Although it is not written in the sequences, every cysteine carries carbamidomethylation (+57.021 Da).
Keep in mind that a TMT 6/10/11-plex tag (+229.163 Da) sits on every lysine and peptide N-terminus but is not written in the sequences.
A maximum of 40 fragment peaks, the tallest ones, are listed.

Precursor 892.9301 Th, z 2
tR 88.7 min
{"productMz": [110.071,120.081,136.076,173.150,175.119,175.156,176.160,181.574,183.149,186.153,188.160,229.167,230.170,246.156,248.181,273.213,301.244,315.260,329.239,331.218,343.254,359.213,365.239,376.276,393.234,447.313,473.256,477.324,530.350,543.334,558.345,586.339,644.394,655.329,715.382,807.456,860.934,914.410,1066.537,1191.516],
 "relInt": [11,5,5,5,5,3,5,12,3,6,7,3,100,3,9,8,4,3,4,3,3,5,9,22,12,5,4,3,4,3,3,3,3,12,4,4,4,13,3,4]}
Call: YFDSGDYNM[+15.9949]AK
Chance of being right: 99%
Next best: nothing close
PTMs: oxidation on M9
Chemical formula: C74[13C]8H119N15[15N]2O25S
Theoretical neutral mass: 1783.8493 Da
Cleavages seen: 6 of 10
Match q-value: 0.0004
Observed mass: 1783.846 Da
Order not fixed by the main ion series: F2-D3, S4-D6, Y7-N8
Ions assigned: 120.081 imm. F; 136.076 imm. Y; 230.170 whole tag; 365.239 a1; 376.276 y1; 393.234 b1; 447.313 y2; 530.350 y3-CH4SO; 644.394 y4-CH4SO; 655.329 b3; 807.456 y5-CH4SO; 860.934 p-CH4SO^2; 914.410 b6; 1066.537 y8-CH4SO; 1191.516 b8

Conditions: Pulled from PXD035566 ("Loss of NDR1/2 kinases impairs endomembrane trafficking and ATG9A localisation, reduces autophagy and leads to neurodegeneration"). Sample from Mus musculus. The study asks how loss of the kinases NDR1 and NDR2 in neurons affects brain proteostasis, endocytosis and autophagy. Hippocampi from five neuron-specific Ndr1/2 double knockout mice and five control littermates at postnatal day 20 were TMT 10-plex labelled and analysed for total proteome and phosphoproteome. Only two runs are deposited: one high-pH fraction of the total proteome acquired with two fragmentation methods. Experimental condition: strain: C57BL/6J background; material: hippocampus; time: postnatal day 20; extract: total proteome (phospho-enrichment flow-through), high-pH reversed-phase fraction; tmt mix: 5 control and 5 Ndr1/2 double knockout hippocampi; fraction: high-pH fraction 4. Digestion enzyme: trypsin. Acquisition details: instrument Orbitrap Eclipse, fragmentation HCD.